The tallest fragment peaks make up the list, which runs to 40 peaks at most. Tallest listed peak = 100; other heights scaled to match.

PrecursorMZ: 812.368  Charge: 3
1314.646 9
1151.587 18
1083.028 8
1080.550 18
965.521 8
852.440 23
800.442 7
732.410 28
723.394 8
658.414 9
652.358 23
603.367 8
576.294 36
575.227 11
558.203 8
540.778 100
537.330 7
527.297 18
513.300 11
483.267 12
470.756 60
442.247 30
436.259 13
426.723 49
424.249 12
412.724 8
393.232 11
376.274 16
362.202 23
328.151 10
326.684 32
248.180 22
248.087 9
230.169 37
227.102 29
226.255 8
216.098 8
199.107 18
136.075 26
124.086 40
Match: [TMT6plex]-GHLDAELDAYMAQTDPETND
Conf.: confident, 99%
PTMs: a TMT 6/10/11-plex tag on the N-terminus | Monoisotopic mass: 2434.0797 Da | Intensity explained: 64% | Bond coverage: 11 of 19
Explained peaks:
y2: 248.087
y5: 575.227
b2: 424.249
b3: 537.330
b4: 652.358
b4^2: 326.684
b5: 723.394
b5^2: 362.202
b6: 852.440
b6^2: 426.723
b7: 965.521
b7^2: 483.267
b8: 1080.550
b8^2: 540.778
b9: 1151.587
b9^2: 576.294
b10: 1314.646
y5-NH3: 558.203
int. PE-CO: 199.107
int. TN: 216.098
int. PE: 227.102
int. PET: 328.151
Imm-Y: 136.075
cleaved tag: 230.169

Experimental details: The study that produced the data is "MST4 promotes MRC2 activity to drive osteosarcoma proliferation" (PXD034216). The sample is from Homo sapiens. Recorded for this sample: strain: SaOS-2; material: osteosarcoma cells; tmt mix: MST4 overexpression and empty vector control, three replicates each. Proteins were subjected to digestion with trypsin. The instrument was Orbitrap Fusion, and the fragmentation method was HCD.